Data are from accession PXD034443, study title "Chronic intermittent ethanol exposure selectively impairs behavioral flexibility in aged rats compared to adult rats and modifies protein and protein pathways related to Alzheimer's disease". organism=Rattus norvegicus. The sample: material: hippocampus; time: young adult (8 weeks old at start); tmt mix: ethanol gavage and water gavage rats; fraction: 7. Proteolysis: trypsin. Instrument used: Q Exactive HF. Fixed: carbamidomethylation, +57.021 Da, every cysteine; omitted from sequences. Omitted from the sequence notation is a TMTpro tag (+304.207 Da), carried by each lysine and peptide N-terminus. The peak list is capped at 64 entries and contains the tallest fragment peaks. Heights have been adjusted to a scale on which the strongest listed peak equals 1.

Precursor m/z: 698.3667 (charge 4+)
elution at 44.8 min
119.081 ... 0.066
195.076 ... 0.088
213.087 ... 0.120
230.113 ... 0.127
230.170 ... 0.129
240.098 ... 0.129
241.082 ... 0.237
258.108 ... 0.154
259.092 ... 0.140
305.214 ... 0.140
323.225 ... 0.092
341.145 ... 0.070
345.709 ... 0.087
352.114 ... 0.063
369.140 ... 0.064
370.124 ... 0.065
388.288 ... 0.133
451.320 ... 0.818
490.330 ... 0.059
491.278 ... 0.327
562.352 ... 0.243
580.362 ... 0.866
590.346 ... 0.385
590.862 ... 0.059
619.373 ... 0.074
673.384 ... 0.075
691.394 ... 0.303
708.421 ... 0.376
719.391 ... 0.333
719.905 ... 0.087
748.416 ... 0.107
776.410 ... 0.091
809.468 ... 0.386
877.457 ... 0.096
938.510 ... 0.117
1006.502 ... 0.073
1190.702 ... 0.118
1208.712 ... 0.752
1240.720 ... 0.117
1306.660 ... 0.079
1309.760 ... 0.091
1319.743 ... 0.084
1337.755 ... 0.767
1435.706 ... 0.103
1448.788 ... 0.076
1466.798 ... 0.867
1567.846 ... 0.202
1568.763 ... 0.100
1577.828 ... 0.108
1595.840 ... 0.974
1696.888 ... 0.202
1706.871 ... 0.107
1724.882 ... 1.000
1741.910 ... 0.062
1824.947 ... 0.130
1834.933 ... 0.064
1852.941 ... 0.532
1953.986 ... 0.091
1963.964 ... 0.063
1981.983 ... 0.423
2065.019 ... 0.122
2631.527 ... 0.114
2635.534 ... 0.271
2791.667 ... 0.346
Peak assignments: {"230.113": "int TQ", "240.098": "int EQ-H2O", "241.082": "int EE-H2O", "258.108": "int EQ", "259.092": "int EE", "305.214": "intact tag", "345.709": "y3-H2O++", "451.320": "y1+", "490.330": "int GK", "491.278": "b2+", "562.352": "a3+", "580.362": "y2+", "590.346": "b3+", "619.373": "int EGK", "691.394": "y3-NH3+", "708.421": "y3+", "719.391": "b4+", "748.416": "a5+", "776.410": "b5+", "809.468": "y4+", "938.510": "y5+", "1190.702": "b6-H2O+", "1208.712": "b6+", "1309.760": "a7+", "1319.743": "b7-H2O+", "1337.755": "b7+", "1448.788": "b8-H2O+", "1466.798": "b8+", "1567.846": "a9+", "1577.828": "b9-H2O+", "1595.840": "b9+", "1696.888": "a10+", "1706.871": "b10-H2O+", "1724.882": "b10+", "1824.947": "a11+", "1834.933": "b11-H2O+", "1852.941": "b11+", "1953.986": "a12+", "1963.964": "b12-H2O+", "1981.983": "b12+", "2065.019": "b13-H2O+"}
Possible sequences:
1. GEVEGKEEEEQETQEK [0.99]
Precursor mass error: -0.4 ppm
Matched intensity: 83%
Bond coverage: 14 of 15
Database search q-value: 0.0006
Protein's organism: Rattus norvegicus
Measured neutral mass: 2789.438 Da